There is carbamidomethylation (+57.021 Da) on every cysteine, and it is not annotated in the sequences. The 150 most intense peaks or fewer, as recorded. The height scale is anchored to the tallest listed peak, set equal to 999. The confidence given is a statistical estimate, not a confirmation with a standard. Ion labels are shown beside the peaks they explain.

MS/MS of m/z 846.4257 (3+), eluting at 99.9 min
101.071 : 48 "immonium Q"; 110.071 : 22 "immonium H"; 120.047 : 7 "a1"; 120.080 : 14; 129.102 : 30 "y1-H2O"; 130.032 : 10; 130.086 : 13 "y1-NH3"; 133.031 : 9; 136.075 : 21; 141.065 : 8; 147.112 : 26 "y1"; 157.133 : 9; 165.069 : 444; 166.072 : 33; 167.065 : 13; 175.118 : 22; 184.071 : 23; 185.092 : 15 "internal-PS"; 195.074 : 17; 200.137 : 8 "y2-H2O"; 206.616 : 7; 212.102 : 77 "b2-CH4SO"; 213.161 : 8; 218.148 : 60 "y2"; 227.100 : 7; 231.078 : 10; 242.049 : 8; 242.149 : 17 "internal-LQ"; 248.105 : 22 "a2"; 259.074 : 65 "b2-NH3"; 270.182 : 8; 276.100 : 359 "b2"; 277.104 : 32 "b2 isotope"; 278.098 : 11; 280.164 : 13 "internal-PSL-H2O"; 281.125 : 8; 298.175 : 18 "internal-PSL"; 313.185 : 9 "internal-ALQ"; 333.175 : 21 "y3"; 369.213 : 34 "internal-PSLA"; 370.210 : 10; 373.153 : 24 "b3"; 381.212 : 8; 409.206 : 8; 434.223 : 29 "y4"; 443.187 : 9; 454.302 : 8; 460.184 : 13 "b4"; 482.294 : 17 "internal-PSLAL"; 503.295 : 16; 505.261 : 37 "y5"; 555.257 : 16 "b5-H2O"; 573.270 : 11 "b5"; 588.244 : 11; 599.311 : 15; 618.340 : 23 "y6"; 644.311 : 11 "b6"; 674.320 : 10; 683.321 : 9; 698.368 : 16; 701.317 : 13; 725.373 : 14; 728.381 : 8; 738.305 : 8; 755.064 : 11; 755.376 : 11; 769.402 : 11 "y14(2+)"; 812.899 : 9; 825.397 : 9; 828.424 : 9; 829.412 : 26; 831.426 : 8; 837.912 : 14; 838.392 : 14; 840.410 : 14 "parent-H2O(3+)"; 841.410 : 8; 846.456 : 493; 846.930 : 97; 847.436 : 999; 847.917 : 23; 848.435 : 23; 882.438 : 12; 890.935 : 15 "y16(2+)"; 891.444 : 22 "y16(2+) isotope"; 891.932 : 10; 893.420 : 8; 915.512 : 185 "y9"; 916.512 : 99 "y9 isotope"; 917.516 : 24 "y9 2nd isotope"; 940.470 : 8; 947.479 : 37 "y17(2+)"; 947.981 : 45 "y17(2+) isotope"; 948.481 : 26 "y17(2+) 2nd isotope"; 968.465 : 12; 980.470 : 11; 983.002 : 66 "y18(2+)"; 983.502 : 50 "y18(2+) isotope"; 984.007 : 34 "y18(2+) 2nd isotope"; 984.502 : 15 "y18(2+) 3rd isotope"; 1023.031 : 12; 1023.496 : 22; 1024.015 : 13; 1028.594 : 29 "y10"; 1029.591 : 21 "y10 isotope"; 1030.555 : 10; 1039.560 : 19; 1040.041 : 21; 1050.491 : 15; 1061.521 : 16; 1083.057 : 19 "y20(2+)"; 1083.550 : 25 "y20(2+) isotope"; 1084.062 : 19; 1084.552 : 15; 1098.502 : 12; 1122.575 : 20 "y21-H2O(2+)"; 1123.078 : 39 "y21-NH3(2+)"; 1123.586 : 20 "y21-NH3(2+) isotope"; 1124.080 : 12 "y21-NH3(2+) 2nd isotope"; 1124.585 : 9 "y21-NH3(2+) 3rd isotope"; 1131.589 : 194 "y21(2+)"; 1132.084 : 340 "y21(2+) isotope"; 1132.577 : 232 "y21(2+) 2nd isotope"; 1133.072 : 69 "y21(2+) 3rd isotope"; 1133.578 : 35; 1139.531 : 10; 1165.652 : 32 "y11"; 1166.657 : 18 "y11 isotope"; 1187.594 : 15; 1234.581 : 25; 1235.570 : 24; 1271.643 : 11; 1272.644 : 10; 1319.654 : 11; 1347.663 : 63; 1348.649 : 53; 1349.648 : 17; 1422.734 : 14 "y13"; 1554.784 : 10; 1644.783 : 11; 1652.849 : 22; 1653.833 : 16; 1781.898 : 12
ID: M(ox)QPSLALQDDQEHLPSLLATDAK (0.99)
PTMs: oxidation on M1; Molecular formula: C108H177N29O39S; Share of listed intensity explained: 47%; Bond coverage: 17 of 22; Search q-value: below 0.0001; Stretches of unproven order: M1-Q2, Q8-D9, Q11-E12, P15-L17

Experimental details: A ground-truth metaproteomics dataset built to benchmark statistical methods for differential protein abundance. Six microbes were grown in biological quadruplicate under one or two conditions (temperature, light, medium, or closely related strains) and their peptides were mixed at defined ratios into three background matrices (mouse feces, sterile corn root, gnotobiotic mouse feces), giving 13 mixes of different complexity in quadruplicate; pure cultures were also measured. Protease used: trypsin. Spectra were acquired by HCD fragmentation; the instrument was Orbitrap Exploris 480.